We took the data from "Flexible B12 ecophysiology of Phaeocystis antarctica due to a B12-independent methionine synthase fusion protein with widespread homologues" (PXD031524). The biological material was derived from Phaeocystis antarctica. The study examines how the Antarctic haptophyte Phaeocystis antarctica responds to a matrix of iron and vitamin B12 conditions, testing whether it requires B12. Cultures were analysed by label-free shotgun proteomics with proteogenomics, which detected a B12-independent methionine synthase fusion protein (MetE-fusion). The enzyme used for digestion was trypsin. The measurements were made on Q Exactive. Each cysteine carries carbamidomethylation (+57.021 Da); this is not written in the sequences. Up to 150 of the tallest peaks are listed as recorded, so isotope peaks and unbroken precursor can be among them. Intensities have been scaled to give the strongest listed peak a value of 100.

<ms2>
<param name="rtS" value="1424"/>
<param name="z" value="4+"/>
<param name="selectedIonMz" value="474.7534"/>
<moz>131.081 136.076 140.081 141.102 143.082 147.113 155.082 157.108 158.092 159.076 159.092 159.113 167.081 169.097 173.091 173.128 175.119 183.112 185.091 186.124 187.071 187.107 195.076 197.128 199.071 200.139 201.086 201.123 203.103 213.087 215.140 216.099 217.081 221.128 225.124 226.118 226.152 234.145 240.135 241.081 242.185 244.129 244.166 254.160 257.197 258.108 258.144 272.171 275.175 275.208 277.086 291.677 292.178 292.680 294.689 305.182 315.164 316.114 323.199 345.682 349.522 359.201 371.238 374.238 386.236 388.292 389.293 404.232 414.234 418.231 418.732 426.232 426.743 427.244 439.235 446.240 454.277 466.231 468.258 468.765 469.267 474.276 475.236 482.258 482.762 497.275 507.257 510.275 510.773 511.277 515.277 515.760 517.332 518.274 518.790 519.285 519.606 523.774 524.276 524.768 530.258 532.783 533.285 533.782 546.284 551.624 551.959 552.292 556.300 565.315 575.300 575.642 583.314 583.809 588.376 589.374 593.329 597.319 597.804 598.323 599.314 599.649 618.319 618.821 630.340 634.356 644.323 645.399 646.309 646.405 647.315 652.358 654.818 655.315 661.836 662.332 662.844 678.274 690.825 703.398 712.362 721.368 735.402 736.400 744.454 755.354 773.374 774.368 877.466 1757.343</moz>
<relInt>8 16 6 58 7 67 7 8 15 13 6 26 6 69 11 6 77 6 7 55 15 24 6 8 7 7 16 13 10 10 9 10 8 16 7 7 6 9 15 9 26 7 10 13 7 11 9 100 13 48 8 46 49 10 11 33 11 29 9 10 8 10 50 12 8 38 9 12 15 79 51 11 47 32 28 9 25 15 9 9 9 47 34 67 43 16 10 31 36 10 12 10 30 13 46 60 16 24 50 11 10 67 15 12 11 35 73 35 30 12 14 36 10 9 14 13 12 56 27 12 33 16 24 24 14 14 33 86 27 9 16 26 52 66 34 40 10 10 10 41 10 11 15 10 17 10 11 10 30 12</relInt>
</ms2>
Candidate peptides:
1. RPAGARPEQTEDAEIKK, probability 0.99
PTMs: none; Molecular formula: C79H134N26O28; Error: -0.8 ppm; Cleavages seen: 11 of 16; Protein's organism: Phaeocystis antarctica
Ion assignments:
  418.231 b8++
  147.113 y1
  532.783 b10++
  482.258 b9++
  655.315 b12++ M+1
  654.818 b12++
  418.732 b8++ M+1
  524.276 b10-NH3++
  275.208 y2
  482.762 b9++ M+1
  703.398 y6
  388.292 y3
  644.323 y11++
  305.182 b6++
  517.332 y4
  316.114 int EDA
  646.309 b12-NH3++
  523.774 b10-H2O++
  533.285 b10++ M+1
  588.376 y5
  254.160 b2
  533.782 b10++ M+2
  294.689 y5++
  389.293 y3 M+1
  226.118 int PAG
  257.197 y2-H2O